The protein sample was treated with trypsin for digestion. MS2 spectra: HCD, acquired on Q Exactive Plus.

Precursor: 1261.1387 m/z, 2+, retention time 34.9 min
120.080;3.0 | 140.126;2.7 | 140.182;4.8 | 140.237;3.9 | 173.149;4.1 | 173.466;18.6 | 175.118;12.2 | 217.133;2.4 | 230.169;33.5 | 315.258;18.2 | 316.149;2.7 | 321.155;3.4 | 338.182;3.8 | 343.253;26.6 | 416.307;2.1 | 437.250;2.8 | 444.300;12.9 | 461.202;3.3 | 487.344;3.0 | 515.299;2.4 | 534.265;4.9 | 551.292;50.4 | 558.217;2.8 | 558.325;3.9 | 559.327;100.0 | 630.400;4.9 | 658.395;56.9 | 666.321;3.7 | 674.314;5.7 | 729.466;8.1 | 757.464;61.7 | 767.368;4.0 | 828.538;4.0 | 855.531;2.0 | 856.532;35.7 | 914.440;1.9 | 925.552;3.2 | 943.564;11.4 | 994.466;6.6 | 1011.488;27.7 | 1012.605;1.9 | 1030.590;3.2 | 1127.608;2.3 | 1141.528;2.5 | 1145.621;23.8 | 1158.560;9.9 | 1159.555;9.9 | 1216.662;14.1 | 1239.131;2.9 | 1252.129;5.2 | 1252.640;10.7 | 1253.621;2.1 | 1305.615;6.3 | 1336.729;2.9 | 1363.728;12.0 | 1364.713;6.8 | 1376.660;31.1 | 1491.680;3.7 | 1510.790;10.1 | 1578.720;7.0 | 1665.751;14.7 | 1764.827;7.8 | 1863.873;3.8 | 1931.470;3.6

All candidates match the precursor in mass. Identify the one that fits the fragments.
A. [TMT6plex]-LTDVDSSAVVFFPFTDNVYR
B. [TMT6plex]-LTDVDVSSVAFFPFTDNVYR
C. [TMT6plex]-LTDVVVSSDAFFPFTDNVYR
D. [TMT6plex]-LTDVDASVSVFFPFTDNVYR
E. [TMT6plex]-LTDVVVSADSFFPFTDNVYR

C, peptide [TMT6plex]-LTDVVVSSDAFFPFTDNVYR.

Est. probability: 0.99
What each peak is: b3+ at 559.33, b5+ at 757.46, b4+ at 658.40, y4+ at 551.29, b6+ at 856.53, whole tag at 230.17, y11+ at 1376.66, y8+ at 1011.49, b1+ at 343.25, b9+ at 1145.62, a1+ at 315.26, y14+ at 1665.75, b10+ at 1216.66, b2+ at 444.30, y1+ at 175.12, b11+ at 1363.73, b7+ at 943.56, p-H2O++ iso1 at 1252.64, b12+ at 1510.79, y9+ at 1158.56, y9+ iso1 at 1159.56, a5+ at 729.47, y15+ at 1764.83, y13+ at 1578.72, y8-NH3+ at 994.47, y10+ at 1305.62, int PFTDNV at 674.31, p-H2O++ at 1252.13, a4+ at 630.40, y4-NH3+ at 534.27, a6+ at 828.54, y6+ at 767.37, y16+ at 1863.87, y2+ at 338.18, y12+ at 1491.68, y5+ at 666.32, y2-NH3+ at 321.16, int PFTD at 461.20, b8+ at 1030.59, b7-H2O+ at 925.55, imm(F) at 120.08, y3+ at 437.25, int TDV at 316.15, y9-NH3+ at 1141.53, b9-H2O+ at 1127.61, a2+ at 416.31, y7+ at 914.44